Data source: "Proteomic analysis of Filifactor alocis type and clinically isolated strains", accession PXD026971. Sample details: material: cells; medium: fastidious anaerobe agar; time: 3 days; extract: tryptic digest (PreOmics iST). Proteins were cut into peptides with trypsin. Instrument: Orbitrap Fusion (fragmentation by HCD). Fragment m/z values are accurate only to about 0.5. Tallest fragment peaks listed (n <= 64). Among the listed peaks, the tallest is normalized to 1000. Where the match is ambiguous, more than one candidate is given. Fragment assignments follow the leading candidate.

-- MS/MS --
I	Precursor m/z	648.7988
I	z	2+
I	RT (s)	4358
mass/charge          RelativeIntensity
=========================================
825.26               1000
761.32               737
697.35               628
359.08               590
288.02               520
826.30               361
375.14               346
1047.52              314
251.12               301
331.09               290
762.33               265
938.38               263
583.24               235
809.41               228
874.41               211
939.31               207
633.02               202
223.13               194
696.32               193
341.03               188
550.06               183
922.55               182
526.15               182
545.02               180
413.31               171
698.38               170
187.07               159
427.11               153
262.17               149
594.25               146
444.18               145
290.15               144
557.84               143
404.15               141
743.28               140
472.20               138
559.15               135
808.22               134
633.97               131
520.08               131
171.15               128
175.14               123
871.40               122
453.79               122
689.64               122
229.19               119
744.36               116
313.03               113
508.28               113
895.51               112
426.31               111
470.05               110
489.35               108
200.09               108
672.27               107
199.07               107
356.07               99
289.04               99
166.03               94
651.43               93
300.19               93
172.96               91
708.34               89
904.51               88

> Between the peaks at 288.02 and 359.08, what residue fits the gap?
Peak-to-peak difference 71.06; matches alanine (A), residue mass 71.04.

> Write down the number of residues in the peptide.
Its length is 11 residues.

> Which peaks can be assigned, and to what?
m/z 175.14: y1
m/z 290.15: y2
m/z 550.06: y4
m/z 697.35: y5
m/z 825.26: y6
m/z 413.31: y6²⁺
m/z 938.38: y7
m/z 172.96: b2
m/z 288.02: b3
m/z 359.08: b4
m/z 472.20: b5
m/z 341.03: b4-H2O
m/z 331.09: a4
m/z 444.18: a5
m/z 698.38: y5+i
m/z 826.30: y6+i

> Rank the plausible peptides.
GDDAIQFM[+15.9949]LDR
How sure: almost certain
Other candidates: n/a

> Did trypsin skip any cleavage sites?
No.

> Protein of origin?
Copper amine oxidase domain protein (HMPREF0389_01546, D6GTV7), residues 459 to 469.